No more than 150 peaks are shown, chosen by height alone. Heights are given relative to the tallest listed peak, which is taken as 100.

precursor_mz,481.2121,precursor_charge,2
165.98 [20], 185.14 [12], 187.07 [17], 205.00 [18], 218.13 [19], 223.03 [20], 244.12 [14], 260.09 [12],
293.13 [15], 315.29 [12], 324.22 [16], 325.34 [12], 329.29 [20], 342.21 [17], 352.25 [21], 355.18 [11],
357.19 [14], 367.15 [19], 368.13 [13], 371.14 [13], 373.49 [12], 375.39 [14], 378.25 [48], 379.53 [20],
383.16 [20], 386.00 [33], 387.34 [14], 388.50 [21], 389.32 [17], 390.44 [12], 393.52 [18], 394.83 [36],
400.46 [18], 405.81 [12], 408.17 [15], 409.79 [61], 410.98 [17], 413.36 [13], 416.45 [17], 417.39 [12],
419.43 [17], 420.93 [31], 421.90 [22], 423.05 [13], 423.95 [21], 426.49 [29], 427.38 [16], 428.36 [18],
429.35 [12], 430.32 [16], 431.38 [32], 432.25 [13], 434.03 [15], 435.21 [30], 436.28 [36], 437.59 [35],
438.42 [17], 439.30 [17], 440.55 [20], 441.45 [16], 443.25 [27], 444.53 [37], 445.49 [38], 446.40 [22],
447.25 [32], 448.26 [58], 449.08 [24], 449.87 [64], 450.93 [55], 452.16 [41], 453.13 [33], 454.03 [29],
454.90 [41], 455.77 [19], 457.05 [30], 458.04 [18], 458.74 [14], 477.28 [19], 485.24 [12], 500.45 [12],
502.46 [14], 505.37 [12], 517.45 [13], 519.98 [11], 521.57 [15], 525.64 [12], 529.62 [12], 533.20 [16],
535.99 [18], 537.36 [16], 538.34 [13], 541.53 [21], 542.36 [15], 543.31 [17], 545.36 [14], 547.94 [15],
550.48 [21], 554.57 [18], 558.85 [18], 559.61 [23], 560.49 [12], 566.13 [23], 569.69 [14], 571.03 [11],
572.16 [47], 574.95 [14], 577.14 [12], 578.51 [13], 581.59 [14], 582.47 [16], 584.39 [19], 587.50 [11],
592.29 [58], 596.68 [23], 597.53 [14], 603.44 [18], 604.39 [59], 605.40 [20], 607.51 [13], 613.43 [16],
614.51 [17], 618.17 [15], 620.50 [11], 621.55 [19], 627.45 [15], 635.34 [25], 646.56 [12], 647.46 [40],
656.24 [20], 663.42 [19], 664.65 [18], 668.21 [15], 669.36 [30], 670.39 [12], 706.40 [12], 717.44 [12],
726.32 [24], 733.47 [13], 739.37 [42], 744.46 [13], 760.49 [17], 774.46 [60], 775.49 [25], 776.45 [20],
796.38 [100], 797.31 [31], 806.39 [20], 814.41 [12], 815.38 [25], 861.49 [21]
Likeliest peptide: [+27.9949]-HGFDVC[+57.0215]AK
Assignment confidence: 0.85
Lower-ranked matches: n/a
Elemental formula: C41H60N12O13S
Calculated monoisotopic mass: 960.4124 Da
Explained intensity: 14%
Bonds covered: 7 of 7
Source protein: Solute carrier family 12 member 5 (Slc12a5, Q63633)
Position in protein: 320-327
Species: Rattus norvegicus
Residues whose order the peaks leave open: none
Ions assigned: y7+ at 796.38; y5+ at 592.29; y3+ at 378.25; y6+ at 739.37; y7+ isotope at 797.31; b7+ at 815.38; b3-H2O+ at 352.25; b2+ at 223.03; b1+ at 165.98; y2+ at 218.13; y4+ at 477.28; b2-H2O+ at 205.00; a3+ at 342.21; b4+ at 485.24

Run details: Sample from Rattus norvegicus. Proteolysis was carried out with trypsin. Spectra from LTQ Orbitrap Elite. Expect fragment mass errors of up to 0.5 m/z.